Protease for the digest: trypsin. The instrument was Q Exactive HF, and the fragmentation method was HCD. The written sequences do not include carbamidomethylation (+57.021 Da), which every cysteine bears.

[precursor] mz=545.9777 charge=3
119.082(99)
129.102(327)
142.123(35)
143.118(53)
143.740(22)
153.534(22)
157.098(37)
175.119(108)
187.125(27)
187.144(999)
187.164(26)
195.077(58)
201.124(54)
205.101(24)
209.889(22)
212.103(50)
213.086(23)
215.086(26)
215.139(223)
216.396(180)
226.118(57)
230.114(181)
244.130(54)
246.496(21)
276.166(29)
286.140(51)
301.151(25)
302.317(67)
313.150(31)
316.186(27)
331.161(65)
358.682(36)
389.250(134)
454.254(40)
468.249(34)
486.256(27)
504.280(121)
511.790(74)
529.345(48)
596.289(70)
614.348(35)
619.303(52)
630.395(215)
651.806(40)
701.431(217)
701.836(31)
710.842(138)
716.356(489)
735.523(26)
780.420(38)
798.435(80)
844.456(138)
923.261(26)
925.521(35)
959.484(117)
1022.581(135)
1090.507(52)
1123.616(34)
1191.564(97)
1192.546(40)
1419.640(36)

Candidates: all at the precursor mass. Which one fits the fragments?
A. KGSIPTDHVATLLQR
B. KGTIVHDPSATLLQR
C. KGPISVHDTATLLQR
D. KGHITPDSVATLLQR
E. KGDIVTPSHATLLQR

E

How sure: near certain, 98%
Labelled peaks:
701.431,y6
630.395,y5
1022.581,y9
175.119,y1
798.435,b8
511.790,y9²⁺
529.345,y4
454.254,y8-H2O²⁺
780.420,b8-H2O
614.348,b6
925.521,y8
468.249,b9²⁺
1123.616,y10
301.151,b3
Another precursor seems to contribute: TLTQTMDKPDDLTR/3 at m/z 545.61, with b2 215.139, y2 276.166, b3 316.186, y3 389.250, y4 504.280, y5 619.303, y6 716.356, y7 844.456, y8 959.484, y10 1191.564